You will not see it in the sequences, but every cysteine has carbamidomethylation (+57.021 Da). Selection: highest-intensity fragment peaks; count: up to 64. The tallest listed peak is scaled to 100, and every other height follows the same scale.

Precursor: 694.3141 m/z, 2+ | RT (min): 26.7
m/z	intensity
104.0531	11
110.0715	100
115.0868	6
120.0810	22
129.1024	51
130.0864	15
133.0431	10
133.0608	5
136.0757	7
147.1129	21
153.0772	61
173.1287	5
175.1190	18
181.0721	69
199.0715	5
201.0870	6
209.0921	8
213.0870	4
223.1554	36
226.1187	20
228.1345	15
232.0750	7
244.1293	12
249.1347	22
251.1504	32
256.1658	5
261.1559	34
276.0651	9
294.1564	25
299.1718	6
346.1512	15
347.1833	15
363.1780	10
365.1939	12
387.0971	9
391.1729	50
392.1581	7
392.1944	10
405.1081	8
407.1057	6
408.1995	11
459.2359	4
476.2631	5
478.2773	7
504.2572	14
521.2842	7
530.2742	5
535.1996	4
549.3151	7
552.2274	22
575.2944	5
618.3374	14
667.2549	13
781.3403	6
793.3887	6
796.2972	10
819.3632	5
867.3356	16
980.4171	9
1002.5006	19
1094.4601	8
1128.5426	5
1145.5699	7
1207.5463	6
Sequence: (+43.01)-HLNLAEDCMNK, probability 99%
Modifications: carbamylation on the N-terminus
Elemental formula: C55H90N18O20S2
Mass error: +8.4 ppm
Matched intensity: 65%
Source protein: Syntaxin-binding protein 3 (STXBP3, O00186)
Position in protein: 347-357
Organism: Homo sapiens
Precursor neutral mass: 1386.614 Da
Order taken from the database: none
Fragment ions: immonium H at 110.07, b1 at 181.07, a1 at 153.08, y1-H2O at 129.10, b3-NH3 at 391.17, y2 at 261.16, b2 at 294.16, y4 at 552.23, y1 at 147.11, y7 at 867.34, y1-NH3 at 130.09, LN internal at 228.13, b4-NH3 at 504.26, y5 at 667.25, y2-NH3 at 244.13, b3 at 408.20, immonium M at 104.05, immonium C(cam) at 133.04, y6 at 796.30, y3 at 392.19, EDC-H2O internal at 387.10, DC internal at 276.07, y8 at 980.42, y9 at 1094.46, EDC internal at 405.11, b4 at 521.28, AE internal at 201.09, y10 at 1207.55, NLA internal at 299.17, DCM internal at 407.11, b7-NH3 at 819.36, b5-NH3 at 575.29, y4-NH3 at 535.20

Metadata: Sample species: Homo sapiens. The sample: clinical group: histologically normal; time: adult; material: CD4+ T cells; extract: basic reversed-phase peptide fractionation; method: basic reversed-phase fractionation, LTQ Orbitrap Velos; fraction: 19. These are HCD spectra.